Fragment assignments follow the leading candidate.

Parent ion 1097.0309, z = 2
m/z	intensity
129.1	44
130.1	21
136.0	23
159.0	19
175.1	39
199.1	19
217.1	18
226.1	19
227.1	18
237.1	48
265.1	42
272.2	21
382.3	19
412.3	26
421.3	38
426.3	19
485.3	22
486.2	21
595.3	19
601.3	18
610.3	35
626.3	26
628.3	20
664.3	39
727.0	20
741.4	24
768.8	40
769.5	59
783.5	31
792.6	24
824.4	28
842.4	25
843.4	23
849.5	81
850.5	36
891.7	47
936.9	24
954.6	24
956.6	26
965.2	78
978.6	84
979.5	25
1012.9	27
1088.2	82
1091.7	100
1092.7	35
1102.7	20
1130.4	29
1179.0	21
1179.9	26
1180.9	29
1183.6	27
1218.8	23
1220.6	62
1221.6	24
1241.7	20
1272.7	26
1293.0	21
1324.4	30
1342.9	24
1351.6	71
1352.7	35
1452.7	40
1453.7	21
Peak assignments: y1 175.1; y3 421.3; y5 664.3; y6 792.6; y7 849.5; y8 978.6; y9 1091.7; y10 1220.6; y11 1351.6; y12 1452.7; y12 2+ 727.0; y13 2+ 783.5; y15 2+ 891.7; y16 2+ 965.2; b2 265.1; b3 412.3; b5 628.3; b6 741.4; b7 842.4; b5-H2O 610.3; b7-H2O 824.4; a2 237.1; prec-H2O 2+ 1088.2; Y immonium 136.0; y7 isotope 850.5; y8 isotope 979.5; y9 isotope 1092.7; y10 isotope 1221.6; y11 isotope 1352.7; y12 isotope 1453.7
Best match: TYFSELTMELEGKQDVFR (confident)
Molecular formula: C98H149N23O32S
Precursor mass error: +0.6 ppm
Share of listed intensity explained: 60%
Cleavages seen: 13 of 17
Protein's organism: Mus musculus
Measured neutral mass: 2192.047 Da
Residues the ladder does not order: T1-Y2, S4-E5, Q14-D15, V16-F17

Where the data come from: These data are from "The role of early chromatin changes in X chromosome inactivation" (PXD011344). In terms of species, the sample is from Mus musculus. The proteins had been digested by trypsin. Which instrument and fragmentation? Orbitrap Fusion and HCD. Fragment tolerance: 0.5 m/z.